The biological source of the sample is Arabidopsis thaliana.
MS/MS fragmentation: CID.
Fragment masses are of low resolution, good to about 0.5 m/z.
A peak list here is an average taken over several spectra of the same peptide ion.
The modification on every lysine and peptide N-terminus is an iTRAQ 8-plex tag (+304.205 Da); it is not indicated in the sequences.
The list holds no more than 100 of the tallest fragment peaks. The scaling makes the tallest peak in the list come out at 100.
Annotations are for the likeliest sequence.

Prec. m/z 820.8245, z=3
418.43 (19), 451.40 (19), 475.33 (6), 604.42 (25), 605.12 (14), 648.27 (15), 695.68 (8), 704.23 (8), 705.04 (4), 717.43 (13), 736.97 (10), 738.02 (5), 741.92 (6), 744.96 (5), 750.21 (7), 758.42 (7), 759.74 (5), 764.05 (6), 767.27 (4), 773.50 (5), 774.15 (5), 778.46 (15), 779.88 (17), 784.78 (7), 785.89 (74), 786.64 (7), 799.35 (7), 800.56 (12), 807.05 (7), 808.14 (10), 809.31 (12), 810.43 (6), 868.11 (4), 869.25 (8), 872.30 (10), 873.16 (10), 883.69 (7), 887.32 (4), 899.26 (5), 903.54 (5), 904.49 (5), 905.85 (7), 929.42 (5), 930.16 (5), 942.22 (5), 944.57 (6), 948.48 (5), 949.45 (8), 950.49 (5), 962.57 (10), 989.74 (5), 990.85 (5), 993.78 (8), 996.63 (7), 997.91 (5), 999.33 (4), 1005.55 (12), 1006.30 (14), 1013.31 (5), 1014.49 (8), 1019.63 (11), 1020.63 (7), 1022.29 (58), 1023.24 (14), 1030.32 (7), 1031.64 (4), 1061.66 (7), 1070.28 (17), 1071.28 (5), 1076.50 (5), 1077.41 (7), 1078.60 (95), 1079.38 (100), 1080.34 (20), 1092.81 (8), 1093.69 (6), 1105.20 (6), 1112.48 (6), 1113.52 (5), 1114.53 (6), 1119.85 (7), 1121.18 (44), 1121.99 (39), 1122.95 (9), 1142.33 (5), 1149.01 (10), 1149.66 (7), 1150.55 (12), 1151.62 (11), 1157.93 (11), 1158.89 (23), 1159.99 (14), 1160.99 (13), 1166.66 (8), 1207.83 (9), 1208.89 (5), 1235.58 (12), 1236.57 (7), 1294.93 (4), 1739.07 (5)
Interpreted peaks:
  451.40 y1
  883.69 y2
  1207.83 y5
  1294.93 y6
  648.27 y6^2+
  750.21 y8^2+
  778.46 y9^2+
  993.78 y13^2+
  1022.29 y14^2+
  418.43 b1
  475.33 b2
  604.42 b3
  717.43 b4
  962.57 b7
  1019.63 b8
  1166.66 b9
  1005.55 b14^2+
  1092.81 y4-H2O
  800.56 b5-H2O
  944.57 b7-H2O
  1020.63 b8 iso1
  1093.69 y4-H2O iso1
  1208.89 y5 iso1
Interpretation: IGEITSGGFSPNLKK (confidence 0.99)
Modified residues: only the fixed ones
Molecular formula: C90[13C]21H186N27[15N]3O31
Calculated mass: 2459.4516 Da
Protein match: Aminomethyltransferase, mitochondrial (GDCST, O65396)
Position in protein: 349-363
Order taken from the database: T5-S6, P11-L13